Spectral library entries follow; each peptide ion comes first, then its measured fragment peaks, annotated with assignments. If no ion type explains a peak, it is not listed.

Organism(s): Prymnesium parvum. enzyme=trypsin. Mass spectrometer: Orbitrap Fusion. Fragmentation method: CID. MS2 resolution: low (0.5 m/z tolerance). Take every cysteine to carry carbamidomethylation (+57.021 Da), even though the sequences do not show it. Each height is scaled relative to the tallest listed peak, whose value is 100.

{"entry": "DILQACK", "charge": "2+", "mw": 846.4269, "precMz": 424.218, "peaks": [[129.1,2,"y1-H2O"],[147.2,4,"y1"],[201.1,71,"a2"],[211.2,3,"b2-H2O"],[229.1,43,"b2"],[307.1,5,"y2"],[310.2,11,"y5^2+"],[342.2,18,"b3"],[378.2,16,"y3"],[415.2,43,"precursor-H2O^2+"],[470.3,6,"b4"],[489.3,8,"y4-NH3"],[490.3,3,"y4-NH3 isotope"],[506.2,28,"y4"],[541.3,3,"b5"],[619.4,100,"y5"],[620.2,3,"y5 isotope"],[701.4,7,"b6"]]}
Confidence in the match: 99%

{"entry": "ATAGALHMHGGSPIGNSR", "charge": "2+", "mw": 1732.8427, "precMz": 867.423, "peaks": [[354.2,25,"b5-H2O"],[433.1,25,"y4"],[622.5,37,"b7"],[623.5,15,"b7 isotope"],[625.3,26,"y6-H2O or y12^2+"],[712.4,15,"y7-H2O"],[717.4,20,"y14^2+"],[725.4,30,"a8"],[735.3,23,"b8-H2O"],[753.3,31,"b8"],[787.6,16,"y8"],[826.4,16,"y9-H2O"],[844.5,81,"y9"],[845.6,13,"y9 isotope"],[858.4,43,"precursor-H2O^2+"],[890.5,42,"b9"],[947.4,17,"b10"],[981.5,100,"y10"],[982.4,26,"y10 isotope"],[1004.6,18,"b11"],[1073.5,15,"b12-H2O"],[1112.5,44,"y11"],[1249.4,27,"y12"]]}
Confidence in the match: 99%

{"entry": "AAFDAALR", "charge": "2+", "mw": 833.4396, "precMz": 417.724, "peaks": [[120.1,11,"F immonium"],[143.1,32,"b2"],[175.1,20,"y1"],[288.3,17,"y2"],[290.2,12,"b3"],[346.7,57,"y6^2+"],[359.2,29,"y3"],[360.1,8,"y3 isotope"],[405.1,12,"b4"],[408.8,14,"precursor-H2O^2+"],[430.3,25,"y4"],[431.4,5,"y4 isotope"],[458.2,8,"b5-H2O"],[476.2,11,"b5"],[545.3,43,"y5"],[546.4,10,"y5 isotope"],[547.3,7,"b6"],[660.3,8,"b7"],[692.4,100,"y6"],[693.4,43,"y6 isotope"]]}
Confidence in the match: 99%

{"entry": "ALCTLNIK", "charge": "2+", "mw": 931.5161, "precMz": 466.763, "peaks": [[147.2,8,"y1"],[157.1,25,"a2"],[185.1,38,"b2"],[260.2,5,"y2"],[327.3,7,"b3-H2O"],[345.2,27,"b3"],[356.2,21,"y3-H2O"],[374.7,69,"y6^2+"],[457.7,39,"precursor-H2O^2+"],[487.4,6,"y4"],[541.3,4,"b5-H2O"],[588.4,41,"y5"],[589.5,11,"y5 isotope"],[748.5,100,"y6"],[749.4,45,"y6 isotope"],[786.4,7,"b7"]]}
Confidence in the match: 99%